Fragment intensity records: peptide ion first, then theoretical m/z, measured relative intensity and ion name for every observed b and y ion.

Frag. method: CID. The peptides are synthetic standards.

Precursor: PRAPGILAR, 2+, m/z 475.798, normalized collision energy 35
175.119=50 y1
211.629=4 b4²⁺
236.666=21 y4²⁺
240.140=1 b5²⁺
246.156=4 y2
254.161=54 b2
265.176=2 y5²⁺
313.703=5 y6²⁺
325.198=15 b3
349.221=2 y7²⁺
353.224=15 b7²⁺
359.240=8 y3
388.742=5 b8²⁺
422.251=10 b4
427.272=19 y8²⁺
479.272=2 b5
529.346=8 y5
592.357=29 b6
626.398=65 y6
697.436=100 y7
705.441=34 b7
776.478=58 b8

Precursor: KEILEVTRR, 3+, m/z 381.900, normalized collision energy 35
175.119=6 y1
216.638=1 y3²⁺
242.660=1 b4²⁺
258.145=1 b2
266.172=47 y4²⁺
331.220=4 y2
356.716=1 b6²⁺
387.235=12 y6²⁺
432.268=2 y3
443.777=100 y7²⁺
485.290=4 b8²⁺
508.298=56 y8²⁺
531.336=1 y4
613.356=3 b5
712.424=1 b6

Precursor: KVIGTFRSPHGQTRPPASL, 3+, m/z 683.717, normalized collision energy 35
341.255=1 b3
484.277=3 y5
532.286=2 y10²⁺
562.322=6 b10²⁺
590.833=1 b11²⁺
624.328=2 y12²⁺
640.378=9 y6
646.392=6 b6
654.862=3 b12²⁺
702.379=2 y13²⁺
741.425=1 y7
775.913=7 y14²⁺
783.437=3 b14²⁺
826.437=7 y15²⁺
854.948=46 y16²⁺
869.484=2 y8
889.525=1 b8
911.490=100 y17²⁺
916.008=2 b17²⁺
926.505=5 y9
959.524=2 b18²⁺
961.024=41 y18²⁺

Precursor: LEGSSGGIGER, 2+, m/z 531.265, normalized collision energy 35
175.119=2 y1
243.134=30 b2
300.155=4 b3
304.162=2 y2
361.183=16 y3
387.187=5 b4
410.201=3 y9²⁺
474.219=11 b5
588.262=20 b7
675.342=21 y7
701.346=4 b8
762.374=7 y8
819.396=100 y9
887.411=2 b10
948.438=4 y10

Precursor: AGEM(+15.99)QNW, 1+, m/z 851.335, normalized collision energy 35
258.108=3 b3
319.140=2 y2
405.144=30 b4
447.199=16 y3
533.202=55 b5
594.234=21 y4
647.245=100 b6
723.277=15 y5
780.298=8 y6

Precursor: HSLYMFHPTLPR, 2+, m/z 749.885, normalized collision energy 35
225.098=6 b2
272.172=10 y2
338.182=5 b3
385.256=4 y3
434.245=1 y7²⁺
486.303=5 y4
499.766=3 y8²⁺
501.246=10 b4
557.761=1 b9²⁺
581.297=4 y9²⁺
583.356=100 y5
614.303=8 b10²⁺
632.286=15 b5
637.839=19 y10²⁺
662.829=1 b11²⁺
681.355=44 y11²⁺
720.415=56 y6
779.354=26 b6
867.484=44 y7
916.413=55 b7
998.524=40 y8
1013.466=2 b8
1114.514=2 b9
1161.587=45 y9
1227.598=16 b10
1274.671=35 y10
1324.651=2 b11
1361.703=10 y11

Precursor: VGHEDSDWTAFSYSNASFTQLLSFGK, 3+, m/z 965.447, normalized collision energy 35
351.203=14 y3
370.646=1 b7²⁺
423.199=3 b4
438.235=51 y4
514.209=2 b9²⁺
538.226=2 b5
549.728=3 b10²⁺
551.319=23 y5
599.827=2 y11²⁺
623.262=6 b11²⁺
625.258=5 b6
656.848=10 y12²⁺
664.403=28 y6
666.778=8 b12²⁺
700.364=10 y13²⁺
740.285=9 b7
748.310=12 b13²⁺
781.896=30 y14²⁺
791.826=5 b14²⁺
792.461=43 y7
825.412=27 y15²⁺
848.847=28 b15²⁺
884.366=88 b16²⁺
893.509=44 y8
898.946=26 y16²⁺
926.364=24 b8
927.882=27 b17²⁺
934.465=30 y17²⁺
1001.416=14 b18²⁺
1027.412=13 b9
1040.578=30 y9
1051.940=14 b19²⁺
1078.028=13 y19²⁺
1098.449=31 b10
1115.969=8 b20²⁺
1127.609=96 y10
1135.542=2 y20²⁺
1172.511=30 b21²⁺
1179.058=4 y21²⁺
1198.647=42 y11
1229.053=100 b22²⁺
1245.517=29 b11
1301.093=5 y23²⁺
1312.690=55 y12
1332.549=28 b12
1346.104=16 b24²⁺
1369.622=2 y24²⁺
1399.722=39 y13
1495.612=9 b13
1562.785=12 y14
1582.645=4 b14
1649.817=6 y15
1696.687=1 b15
1767.724=1 b16
1796.885=2 y16

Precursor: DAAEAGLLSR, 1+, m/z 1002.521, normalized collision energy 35
515.210=3 b6
545.341=3 y5
616.378=37 y6
628.294=5 b7
741.378=2 b8
745.420=2 y7
816.457=2 y8
887.495=100 y9

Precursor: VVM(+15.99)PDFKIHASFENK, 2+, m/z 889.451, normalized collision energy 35
346.180=21 b3
390.198=11 y3
537.267=11 y4
558.259=11 b5
610.825=5 y10²⁺
624.299=26 y5
668.338=11 y11²⁺
694.855=11 b12²⁺
695.336=32 y6
705.328=11 b6
716.865=63 y12²⁺
759.376=16 b13²⁺
790.382=58 y13²⁺
816.398=21 b14²⁺
832.395=100 y7
833.423=26 b7
839.917=16 y14²⁺
945.479=16 y8
946.507=21 b8
1073.574=11 y9
1083.566=11 b9
1154.603=11 b10
1220.642=32 y10
1241.635=5 b11
1388.703=5 b12
1432.722=63 y12
1517.746=11 b13

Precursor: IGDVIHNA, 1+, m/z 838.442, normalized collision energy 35
341.157=49 y3
385.208=3 b4
454.241=17 y4
498.292=3 b5
553.309=17 y5
635.351=100 b6
668.336=10 y6
725.358=6 y7
749.394=93 b7